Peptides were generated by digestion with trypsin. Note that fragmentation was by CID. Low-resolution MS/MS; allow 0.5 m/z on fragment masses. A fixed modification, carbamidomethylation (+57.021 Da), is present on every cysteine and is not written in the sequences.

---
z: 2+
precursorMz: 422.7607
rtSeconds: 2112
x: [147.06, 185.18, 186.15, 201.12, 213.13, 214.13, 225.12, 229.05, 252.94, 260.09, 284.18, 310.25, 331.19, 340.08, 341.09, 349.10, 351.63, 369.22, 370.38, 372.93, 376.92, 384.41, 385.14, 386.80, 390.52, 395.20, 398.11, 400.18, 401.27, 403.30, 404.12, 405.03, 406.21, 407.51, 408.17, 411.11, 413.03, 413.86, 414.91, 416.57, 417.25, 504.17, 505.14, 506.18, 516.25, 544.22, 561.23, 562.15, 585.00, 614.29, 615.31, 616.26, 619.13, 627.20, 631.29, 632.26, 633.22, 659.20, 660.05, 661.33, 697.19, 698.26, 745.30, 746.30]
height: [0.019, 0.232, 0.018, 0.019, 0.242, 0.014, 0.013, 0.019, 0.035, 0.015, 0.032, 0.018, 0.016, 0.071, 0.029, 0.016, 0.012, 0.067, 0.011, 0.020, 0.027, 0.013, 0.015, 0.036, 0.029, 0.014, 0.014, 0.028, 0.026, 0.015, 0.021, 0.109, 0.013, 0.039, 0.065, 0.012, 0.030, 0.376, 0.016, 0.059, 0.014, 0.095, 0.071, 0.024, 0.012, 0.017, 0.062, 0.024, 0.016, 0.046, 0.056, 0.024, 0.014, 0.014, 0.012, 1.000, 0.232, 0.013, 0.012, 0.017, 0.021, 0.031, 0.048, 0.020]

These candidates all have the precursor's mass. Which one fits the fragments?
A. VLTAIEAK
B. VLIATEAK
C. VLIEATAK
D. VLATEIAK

D: VLATEIAK.

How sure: confident
Identified fragments:
561.23	y5
632.26	y6
745.30	y7
213.13	b2
284.18	b3
698.26	b7
614.29	y6-H2O
615.31	y6-NH3
185.18	a2
413.86	parent-H2O^2
562.15	y5+i
616.26	y6-NH3+i
633.22	y6+i
746.30	y7+i